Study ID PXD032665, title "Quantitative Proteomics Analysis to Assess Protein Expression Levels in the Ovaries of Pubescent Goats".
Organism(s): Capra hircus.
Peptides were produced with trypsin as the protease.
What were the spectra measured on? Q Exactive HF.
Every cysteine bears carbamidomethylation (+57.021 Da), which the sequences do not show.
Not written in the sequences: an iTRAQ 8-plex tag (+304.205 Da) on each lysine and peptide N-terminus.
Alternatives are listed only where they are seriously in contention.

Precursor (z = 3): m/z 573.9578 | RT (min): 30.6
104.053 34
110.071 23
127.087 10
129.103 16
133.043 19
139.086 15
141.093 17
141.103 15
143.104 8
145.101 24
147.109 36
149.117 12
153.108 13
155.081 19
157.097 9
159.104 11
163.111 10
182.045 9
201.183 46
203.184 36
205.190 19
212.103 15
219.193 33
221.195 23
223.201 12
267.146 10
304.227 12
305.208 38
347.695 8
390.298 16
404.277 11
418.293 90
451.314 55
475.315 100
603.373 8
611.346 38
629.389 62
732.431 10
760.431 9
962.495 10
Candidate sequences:
1. LGPGMSDM[Oxidation]CK - 0.98
Mods: oxidation on M8
Molecular formula: C57[13C]14H122N18[15N]2O22S3
Calculated mass: 1718.8615 Da
Precursor error: -5.8 ppm
Matched intensity: 55%
Cleavages seen: 7 of 9
Neutral mass: 1718.852 Da
Identified fragments:
451.314 y1
611.346 y2
418.293 b1
475.315 b2
629.389 b4
760.431 b5
962.495 b7
390.298 a1
732.431 a5
127.087 int GP-CO
155.081 int GP
212.103 int GPG
104.053 immonium M
133.043 immonium C(cam)
305.208 cleaved tag